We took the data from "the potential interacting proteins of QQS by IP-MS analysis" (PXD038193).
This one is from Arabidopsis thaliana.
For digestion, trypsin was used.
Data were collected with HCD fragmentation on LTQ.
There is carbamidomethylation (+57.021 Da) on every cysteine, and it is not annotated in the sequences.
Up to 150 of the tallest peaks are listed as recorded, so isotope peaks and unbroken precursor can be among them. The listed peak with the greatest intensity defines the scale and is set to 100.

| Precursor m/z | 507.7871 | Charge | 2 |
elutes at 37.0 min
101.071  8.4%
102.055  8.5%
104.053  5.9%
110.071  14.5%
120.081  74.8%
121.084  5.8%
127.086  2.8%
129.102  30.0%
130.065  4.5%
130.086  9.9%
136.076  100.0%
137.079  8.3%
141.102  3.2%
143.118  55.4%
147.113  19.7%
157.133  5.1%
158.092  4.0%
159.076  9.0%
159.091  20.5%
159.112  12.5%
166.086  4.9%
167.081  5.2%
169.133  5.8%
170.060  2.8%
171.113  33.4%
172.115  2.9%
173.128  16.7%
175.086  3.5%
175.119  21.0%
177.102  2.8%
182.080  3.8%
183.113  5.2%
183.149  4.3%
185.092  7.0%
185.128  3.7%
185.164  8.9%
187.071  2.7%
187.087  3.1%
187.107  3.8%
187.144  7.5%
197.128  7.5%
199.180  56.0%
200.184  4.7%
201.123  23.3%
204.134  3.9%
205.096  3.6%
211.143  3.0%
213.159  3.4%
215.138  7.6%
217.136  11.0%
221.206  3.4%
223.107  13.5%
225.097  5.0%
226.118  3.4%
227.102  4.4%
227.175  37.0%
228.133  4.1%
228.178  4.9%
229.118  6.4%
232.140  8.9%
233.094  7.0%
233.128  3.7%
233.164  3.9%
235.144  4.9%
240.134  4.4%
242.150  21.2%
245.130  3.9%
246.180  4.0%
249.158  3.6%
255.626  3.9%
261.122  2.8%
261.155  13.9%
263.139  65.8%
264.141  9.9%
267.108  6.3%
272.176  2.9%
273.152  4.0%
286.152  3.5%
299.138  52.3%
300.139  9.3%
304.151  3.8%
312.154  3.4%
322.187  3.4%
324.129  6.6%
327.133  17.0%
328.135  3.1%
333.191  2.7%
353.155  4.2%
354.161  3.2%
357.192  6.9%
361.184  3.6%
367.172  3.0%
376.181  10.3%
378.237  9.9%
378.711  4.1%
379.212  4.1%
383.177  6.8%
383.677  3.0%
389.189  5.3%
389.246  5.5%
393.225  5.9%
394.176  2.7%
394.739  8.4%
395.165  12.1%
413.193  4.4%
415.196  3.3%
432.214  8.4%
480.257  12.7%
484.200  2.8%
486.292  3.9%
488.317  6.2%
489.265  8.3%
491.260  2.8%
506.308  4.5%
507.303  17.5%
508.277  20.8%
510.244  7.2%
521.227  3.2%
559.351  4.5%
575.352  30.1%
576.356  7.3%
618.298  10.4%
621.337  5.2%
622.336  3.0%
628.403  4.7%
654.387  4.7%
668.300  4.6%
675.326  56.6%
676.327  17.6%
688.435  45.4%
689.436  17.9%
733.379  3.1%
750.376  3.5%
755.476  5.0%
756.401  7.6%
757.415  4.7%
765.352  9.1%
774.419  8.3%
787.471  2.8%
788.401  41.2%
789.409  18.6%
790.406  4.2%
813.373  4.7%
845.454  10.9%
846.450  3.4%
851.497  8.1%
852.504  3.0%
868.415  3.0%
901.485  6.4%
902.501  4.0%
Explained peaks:
102.055: Imm-E
158.092: y1-NH3
159.091: Imm-W
175.119: y1
199.180: a2
200.184: a2 M+1
227.175: b2
228.178: b2 M+1
232.140: y2
357.192: internal IGW
361.184: y3
415.196: y4-NH3
432.214: y4
618.298: y5
654.387: b6
675.326: y6
676.327: y6 M+1
788.401: y7
789.409: y7 M+1
790.406: y7 M+2
901.485: y8
Proposed peptide: ILIGWAEGR - 90%
PTMs: none
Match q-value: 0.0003
Observed mass: 1013.560 Da
Termini: one end was not made by the enzyme